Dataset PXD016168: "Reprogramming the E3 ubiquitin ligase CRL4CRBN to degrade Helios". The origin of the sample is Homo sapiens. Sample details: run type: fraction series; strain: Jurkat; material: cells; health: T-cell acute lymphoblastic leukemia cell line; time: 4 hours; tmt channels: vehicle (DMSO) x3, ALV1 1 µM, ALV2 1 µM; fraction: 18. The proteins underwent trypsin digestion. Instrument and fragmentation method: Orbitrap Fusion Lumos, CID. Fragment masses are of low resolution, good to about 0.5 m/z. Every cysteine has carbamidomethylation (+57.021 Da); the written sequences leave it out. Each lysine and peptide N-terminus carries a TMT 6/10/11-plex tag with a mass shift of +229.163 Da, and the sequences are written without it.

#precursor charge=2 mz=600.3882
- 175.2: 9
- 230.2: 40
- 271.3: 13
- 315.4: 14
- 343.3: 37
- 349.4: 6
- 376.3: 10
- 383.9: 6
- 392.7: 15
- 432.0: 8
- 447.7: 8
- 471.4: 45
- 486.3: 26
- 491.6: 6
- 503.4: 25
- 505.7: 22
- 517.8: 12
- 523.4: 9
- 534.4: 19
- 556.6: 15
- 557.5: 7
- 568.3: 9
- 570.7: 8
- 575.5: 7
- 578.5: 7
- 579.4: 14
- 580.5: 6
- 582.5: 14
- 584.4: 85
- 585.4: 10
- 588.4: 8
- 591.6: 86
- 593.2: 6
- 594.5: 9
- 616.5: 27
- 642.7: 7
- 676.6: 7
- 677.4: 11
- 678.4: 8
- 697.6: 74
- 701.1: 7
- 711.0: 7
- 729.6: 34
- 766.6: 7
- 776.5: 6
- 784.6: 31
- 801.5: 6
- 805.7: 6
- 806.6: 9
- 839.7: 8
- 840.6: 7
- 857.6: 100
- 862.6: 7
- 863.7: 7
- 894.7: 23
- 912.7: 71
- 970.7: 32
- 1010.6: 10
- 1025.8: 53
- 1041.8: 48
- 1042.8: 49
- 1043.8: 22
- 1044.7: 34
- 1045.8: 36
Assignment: LQLLSQIR [99%]
Mods: only the fixed ones
Chemical formula: C51[13C]4H99N14[15N]O14
Matched intensity: 57%
Backbone bonds with an ion: 7 of 7
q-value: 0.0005
Protein: Cysteine-rich protein 2-binding protein (KAT14, Q9H8E8)
Species: Homo sapiens
Measured neutral mass: 1198.762 Da
Stretches of unproven order: none
Ion assignments:
175.2 → y1
271.3 → y2-NH3
315.4 → a1
343.3 → b1
471.4 → b2
486.3 → y4-NH3
503.4 → y4
556.6 → a3
584.4 → b3
585.4 → b3 iso1
591.6 → precursor-H2O^2+
616.5 → y5
697.6 → b4
729.6 → y6
766.6 → b5-H2O
784.6 → b5
857.6 → y7
894.7 → b6-H2O
912.7 → b6
1025.8 → b7